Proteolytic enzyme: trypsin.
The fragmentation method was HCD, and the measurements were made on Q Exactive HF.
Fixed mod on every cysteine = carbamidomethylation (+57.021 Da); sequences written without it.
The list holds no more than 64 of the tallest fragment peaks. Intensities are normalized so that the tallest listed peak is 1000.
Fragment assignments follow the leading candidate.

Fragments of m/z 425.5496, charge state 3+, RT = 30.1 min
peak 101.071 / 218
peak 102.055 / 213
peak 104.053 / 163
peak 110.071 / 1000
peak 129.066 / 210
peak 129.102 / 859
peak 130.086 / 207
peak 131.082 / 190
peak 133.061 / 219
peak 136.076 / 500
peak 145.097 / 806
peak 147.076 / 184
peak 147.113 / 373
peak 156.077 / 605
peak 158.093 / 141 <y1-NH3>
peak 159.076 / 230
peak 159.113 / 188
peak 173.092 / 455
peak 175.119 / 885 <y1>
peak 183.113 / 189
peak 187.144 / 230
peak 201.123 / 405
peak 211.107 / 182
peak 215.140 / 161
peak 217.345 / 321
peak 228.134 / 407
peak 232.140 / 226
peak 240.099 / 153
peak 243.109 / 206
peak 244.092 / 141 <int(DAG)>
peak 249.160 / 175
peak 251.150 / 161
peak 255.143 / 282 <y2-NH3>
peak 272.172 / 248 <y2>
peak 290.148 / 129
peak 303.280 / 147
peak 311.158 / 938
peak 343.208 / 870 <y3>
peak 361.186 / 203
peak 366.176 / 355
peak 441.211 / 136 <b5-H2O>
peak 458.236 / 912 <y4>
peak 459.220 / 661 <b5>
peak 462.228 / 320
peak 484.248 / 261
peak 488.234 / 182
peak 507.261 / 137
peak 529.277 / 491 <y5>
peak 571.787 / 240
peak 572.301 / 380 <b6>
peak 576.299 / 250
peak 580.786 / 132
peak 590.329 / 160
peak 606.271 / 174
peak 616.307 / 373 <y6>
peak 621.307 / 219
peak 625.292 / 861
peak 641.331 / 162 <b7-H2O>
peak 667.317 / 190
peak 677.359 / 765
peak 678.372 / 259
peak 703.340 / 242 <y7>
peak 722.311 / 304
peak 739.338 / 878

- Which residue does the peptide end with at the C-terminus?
  Residue: arginine (R).

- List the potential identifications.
  KSDAGISSADAPR
Chance of being right: 0.99
Other candidates: none found

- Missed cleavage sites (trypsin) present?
  Yes: after K1 (1 in all).

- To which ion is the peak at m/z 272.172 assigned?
  Ion y2 is the peak at m/z 272.172: the last 2 residues (PR), charge 1+.